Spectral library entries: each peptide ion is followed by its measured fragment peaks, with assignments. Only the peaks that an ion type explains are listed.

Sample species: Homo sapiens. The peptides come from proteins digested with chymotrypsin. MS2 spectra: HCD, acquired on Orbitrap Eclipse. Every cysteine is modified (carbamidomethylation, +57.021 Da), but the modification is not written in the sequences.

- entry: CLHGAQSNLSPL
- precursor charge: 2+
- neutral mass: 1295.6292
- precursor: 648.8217
(229.15,100) [y2]
(316.18,13) [y3]
(411.18,13) [b3]
(539.24,9) [b5]
(667.30,13) [b6]
(868.38,14) [b8]
(953.46,6) [a9]
(981.46,15) [b9]
(1050.48,17) [b10-H2O]
(1068.49,21) [b10]
Assignment confidence: 0.99